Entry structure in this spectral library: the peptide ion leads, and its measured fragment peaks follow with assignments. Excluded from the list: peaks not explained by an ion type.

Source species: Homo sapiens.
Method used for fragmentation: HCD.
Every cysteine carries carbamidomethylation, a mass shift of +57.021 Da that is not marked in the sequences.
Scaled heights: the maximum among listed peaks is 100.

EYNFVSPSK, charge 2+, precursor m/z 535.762
102.0555	22	a1
120.0811	59	imm F
129.1026	25	y1-H2O
130.0865	18	y1-NH3
136.0759	69	imm Y
147.1130	31	y1
157.0974	9	int. SP-CO
185.0922	12	int. SP
234.1240	14	int. NF-CO
234.1449	20	y2
250.1185	10	int. YN-CO
262.1189	9	int. NF
265.1185	77	a2
275.1030	24	b2-H2O
278.1134	7	int. YN
293.1133	13	b2
313.1873	11	y3-H2O
331.1978	87	y3
389.1459	70	b3-H2O
400.2190	10	y4-H2O
407.1554	8	b3
418.2300	100	y4
517.2991	49	y5
664.3674	36	y6
761.3830	12	y7-NH3
778.4104	45	y7
Posterior probability: 99%

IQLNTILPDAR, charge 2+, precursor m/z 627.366
175.1199	13	y1
199.1812	17	int. IL-CO
214.1555	3	a2
216.0986	2	int. NT
225.1244	22	b2-NH3
227.1763	12	int. IL
229.1309	2	y2-NH3
242.1508	51	b2
246.1570	100	y2
311.1731	2	int. LNT-H2O
329.1835	5	int. LNT
355.2362	6	b3
441.2117	7	y4-NH3
458.2372	21	y4
571.3226	27	y5
684.4085	17	y6
785.4576	18	y7
881.4930	5	y8-H2O
882.4757	7	y8-NH3
899.4993	30	y8
995.5560	9	y9-NH3
1012.5837	54	y9
Posterior probability: 99%

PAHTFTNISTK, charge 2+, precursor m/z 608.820
110.0714	69	imm H
120.0808	27	imm F
129.1023	28	y1-H2O
130.0865	14	y1-NH3
141.1021	12	a2
147.1125	24	y1
209.1028	16	int. AH
239.1138	15	int. HT
248.1602	24	y2
306.1548	30	b3
335.1920	34	y3
407.2008	11	b4
515.7687	100	y9-H2O²⁺
524.7742	89	y9²⁺
551.2862	22	y10-H2O²⁺
560.2921	24	y10²⁺
562.3232	10	y5
599.8146	63	p-H2O²⁺
663.3649	20	y6
751.3544	12	b7-H2O
769.3623	14	b7
810.4345	54	y7
882.4427	15	b8
911.4822	83	y8
1048.5420	19	y9
Posterior probability: 99%